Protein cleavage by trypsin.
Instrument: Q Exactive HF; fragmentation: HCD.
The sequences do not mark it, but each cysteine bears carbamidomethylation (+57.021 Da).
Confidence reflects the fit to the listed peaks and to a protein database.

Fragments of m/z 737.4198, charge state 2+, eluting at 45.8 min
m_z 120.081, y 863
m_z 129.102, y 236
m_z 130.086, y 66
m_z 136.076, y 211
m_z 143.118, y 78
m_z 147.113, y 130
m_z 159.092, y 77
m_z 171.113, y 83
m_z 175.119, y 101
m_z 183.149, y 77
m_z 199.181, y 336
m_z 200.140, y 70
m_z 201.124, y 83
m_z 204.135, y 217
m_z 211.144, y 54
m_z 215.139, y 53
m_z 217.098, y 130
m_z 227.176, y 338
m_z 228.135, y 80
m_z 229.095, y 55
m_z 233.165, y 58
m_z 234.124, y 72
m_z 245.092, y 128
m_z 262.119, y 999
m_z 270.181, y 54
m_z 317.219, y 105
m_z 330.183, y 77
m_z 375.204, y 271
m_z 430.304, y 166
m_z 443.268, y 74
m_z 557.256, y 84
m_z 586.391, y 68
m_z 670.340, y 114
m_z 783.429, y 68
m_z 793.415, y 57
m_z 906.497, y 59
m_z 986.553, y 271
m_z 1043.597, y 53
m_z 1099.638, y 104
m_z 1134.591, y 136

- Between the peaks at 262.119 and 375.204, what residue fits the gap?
  The separation is 113.085, consistent with leucine or isoleucine (L/I) at residue mass 113.084.

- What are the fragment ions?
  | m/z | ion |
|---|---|
| 147.113 | y1 +K |
| 204.135 | y2 +G |
| 317.219 | y3 +I |
| 430.304 | y4 +L |
| 586.391 | y6 +GV |
| 986.553 | y10 |
| 1099.638 | y11 +I |
| 262.119 | b2 +FN |
| 375.204 | b3 +L |
| 129.102 | y1-H2O |
| 130.086 | y1-NH3 |
| 245.092 | b2-NH3 |
| 234.124 | a2 |
| 143.118 | int(IG-CO) |
| 171.113 | int(IG) |
| 199.181 | int(LI-CO) |
| 200.140 | int(NL-CO) |
| 227.176 | int(LI) |
| 228.135 | int(NL) |
| 270.181 | int(LGV) |
| 120.081 | imm. F |

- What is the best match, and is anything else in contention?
  #1 FNLIGDDLGVLIGK: confident

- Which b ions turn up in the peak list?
  b2 and b3.

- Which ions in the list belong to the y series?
  y1, y2, y3, y4, y6, y10 and y11.